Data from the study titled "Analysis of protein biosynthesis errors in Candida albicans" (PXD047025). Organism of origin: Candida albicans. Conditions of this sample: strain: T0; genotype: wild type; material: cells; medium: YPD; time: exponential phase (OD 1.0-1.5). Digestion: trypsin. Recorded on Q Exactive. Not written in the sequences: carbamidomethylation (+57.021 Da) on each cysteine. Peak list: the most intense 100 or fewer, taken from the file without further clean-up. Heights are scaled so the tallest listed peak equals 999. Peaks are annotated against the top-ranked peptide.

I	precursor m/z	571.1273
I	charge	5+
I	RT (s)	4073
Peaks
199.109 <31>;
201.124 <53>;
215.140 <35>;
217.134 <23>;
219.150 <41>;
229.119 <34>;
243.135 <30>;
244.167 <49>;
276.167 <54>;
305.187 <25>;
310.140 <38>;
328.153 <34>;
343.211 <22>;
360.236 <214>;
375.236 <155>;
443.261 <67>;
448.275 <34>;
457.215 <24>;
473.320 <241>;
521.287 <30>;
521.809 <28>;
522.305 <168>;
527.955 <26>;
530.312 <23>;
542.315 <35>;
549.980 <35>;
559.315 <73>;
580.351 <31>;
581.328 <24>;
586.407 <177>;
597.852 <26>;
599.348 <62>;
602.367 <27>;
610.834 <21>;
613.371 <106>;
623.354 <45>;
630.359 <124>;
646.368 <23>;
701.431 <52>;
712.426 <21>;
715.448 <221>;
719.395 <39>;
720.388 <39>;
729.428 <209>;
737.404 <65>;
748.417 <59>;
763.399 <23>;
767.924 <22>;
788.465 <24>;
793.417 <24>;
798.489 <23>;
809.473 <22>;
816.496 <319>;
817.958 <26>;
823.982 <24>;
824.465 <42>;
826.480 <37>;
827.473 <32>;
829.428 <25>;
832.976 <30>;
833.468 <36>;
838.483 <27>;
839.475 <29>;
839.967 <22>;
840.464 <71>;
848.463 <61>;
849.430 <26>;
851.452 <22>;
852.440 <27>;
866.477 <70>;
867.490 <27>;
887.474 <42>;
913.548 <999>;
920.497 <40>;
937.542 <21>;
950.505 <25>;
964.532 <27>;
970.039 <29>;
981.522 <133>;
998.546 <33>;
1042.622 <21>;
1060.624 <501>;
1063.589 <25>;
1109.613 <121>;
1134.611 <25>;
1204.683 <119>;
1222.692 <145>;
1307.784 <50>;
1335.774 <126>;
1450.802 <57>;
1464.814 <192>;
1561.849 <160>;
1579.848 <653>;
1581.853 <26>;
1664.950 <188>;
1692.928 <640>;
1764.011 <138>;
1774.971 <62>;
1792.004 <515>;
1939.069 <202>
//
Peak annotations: 360.236 [y3+] | 473.320 [y4+] | 586.407 [y5+] | 715.448 [y6+] | 816.496 [y7+] | 913.548 [y8+] | 305.187 [y8+++] | 1060.624 [y9+] | 580.351 [y10++] | 559.315 [b5+] | 630.359 [b6+] | 729.428 [b7+] | 866.477 [b8+] | 981.522 [b9+] | 1109.613 [b10+] | 1222.692 [b11+] | 1335.774 [b12+] | 1464.814 [b13+] | 1579.848 [b14+] | 1692.928 [b15+] | 1792.004 [b16+] | 1939.069 [b17+] | 970.039 [b17++] | 343.211 [y3-NH3+] | 798.489 [y7-H2O+] | 448.275 [y8-H2O++] | 521.809 [y9-H2O++] | 522.305 [y9-NH3++] | 1204.683 [b11-H2O+] | 1561.849 [b14-H2O+] | 1774.971 [b16-NH3+] | 602.367 [a6+] | 701.431 [a7+] | 1307.784 [a12+] | 1764.011 [a16+] | 199.109 [PT internal] | 201.124 [DL-CO internal] | 215.140 [TL internal] | 229.119 [DL internal] | 243.135 [LE internal] | 310.140 [PTE-H2O internal] | 328.153 [PTE internal]
Match: SRTLTAVHDKILEDLVFPTEIIGKR
Estimated probability: 99%
Calculated mass: 2850.5967 Da
Bonds covered: 18 of 24
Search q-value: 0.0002
Protein: Small ribosomal subunit protein eS7 (RPS7A, Q5AJ93)
Protein positions: 111-135
Protein's organism: Candida albicans
Observed mass: 2850.600 Da